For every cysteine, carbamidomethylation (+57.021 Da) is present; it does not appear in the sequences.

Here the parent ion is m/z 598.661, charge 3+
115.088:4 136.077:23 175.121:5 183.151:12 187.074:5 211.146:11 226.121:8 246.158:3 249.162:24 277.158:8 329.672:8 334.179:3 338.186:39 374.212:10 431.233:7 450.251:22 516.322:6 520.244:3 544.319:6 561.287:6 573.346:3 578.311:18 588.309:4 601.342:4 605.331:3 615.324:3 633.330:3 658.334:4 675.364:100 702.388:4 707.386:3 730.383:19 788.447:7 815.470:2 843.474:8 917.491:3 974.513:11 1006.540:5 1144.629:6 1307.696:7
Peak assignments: 175.121 y1 +R; 246.158 y2 +A; 450.251 y4 +GF; 578.311 y5 +Q; 675.364 y6 +P; 338.186 y6++; 788.447 y7 +L; 917.491 y8 +E; 974.513 y9 +G; 1144.629 y11 +GL; 1307.696 y12 +Y; 277.158 b2 +LY; 374.212 b3 +P; 707.386 b6 +LYG; 1006.540 b9 +LGE; 561.287 y5-NH3; 658.334 y6-NH3; 329.672 y6-NH3++; 249.162 a2; 183.151 int(PL-CO); 187.074 int(GE); 211.146 int(PL); 226.121 int(PQ); 334.179 int(LYG); 431.233 int(PLYG); 544.319 int(PLYGL); 601.342 int(PLYGLG); 136.077 imm Y
Peptide: LYPLYGLGELPQGFAR
Estimated confidence: 99%
Mods: none
Chemical formula: C86H128N20O22
Intensity explained: 86%

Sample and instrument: The sample was obtained from Homo sapiens. Fragmentation by HCD.